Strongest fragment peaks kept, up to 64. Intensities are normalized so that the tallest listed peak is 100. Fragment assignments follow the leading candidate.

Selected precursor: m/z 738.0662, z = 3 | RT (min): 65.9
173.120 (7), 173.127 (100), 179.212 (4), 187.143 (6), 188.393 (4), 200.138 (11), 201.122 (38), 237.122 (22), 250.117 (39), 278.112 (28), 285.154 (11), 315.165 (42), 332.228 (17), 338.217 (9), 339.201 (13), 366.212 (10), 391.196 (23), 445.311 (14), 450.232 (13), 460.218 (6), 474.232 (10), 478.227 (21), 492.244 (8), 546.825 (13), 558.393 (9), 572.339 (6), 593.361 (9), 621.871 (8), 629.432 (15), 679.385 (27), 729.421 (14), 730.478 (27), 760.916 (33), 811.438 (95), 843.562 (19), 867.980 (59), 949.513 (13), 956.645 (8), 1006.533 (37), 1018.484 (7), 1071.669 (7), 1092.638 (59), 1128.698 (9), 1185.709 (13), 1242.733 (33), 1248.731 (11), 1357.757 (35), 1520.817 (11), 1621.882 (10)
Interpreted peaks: 332.228 = y3 +GKK | 445.311 = y4 +L | 558.393 = y5 +L | 629.432 = y6 +A | 730.478 = y7 +T | 843.562 = y8 +L | 956.645 = y9 +L | 1071.669 = y10 +D | 1128.698 = y11 +G | 1185.709 = y12 +G | 593.361 = y12++ | 1242.733 = y13 +G | 621.871 = y13++ | 1357.757 = y14 +D | 679.385 = y14++ | 1520.817 = y15 +Y | 760.916 = y15++ | 1621.882 = y16 +T | 811.438 = y16++ | 867.980 = y17++ +I | 949.513 = y18++ +Y | 1006.533 = y19++ +N | 201.122 = b2 +TV | 315.165 = b3 +N | 478.227 = b4 +Y | 460.218 = b4-H2O | 173.127 = a2 | 450.232 = a4 | 250.117 = int(NY-CO) | 278.112 = int(NY) | 391.196 = int(NYI) | 492.244 = int(NYIT)
Sequence: TVNYITYDGGGDLLTALLGKK
Posterior probability: 99%
Modifications: none
Elemental formula: C100H162N24O32
Share of listed intensity explained: 79%
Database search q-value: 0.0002
Precursor neutral mass: 2211.177 Da

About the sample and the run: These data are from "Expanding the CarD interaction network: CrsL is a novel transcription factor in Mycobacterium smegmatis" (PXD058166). Species sampled: Mycolicibacterium smegmatis. Proteins were digested with trypsin. Data were collected with HCD fragmentation on Orbitrap Fusion Lumos.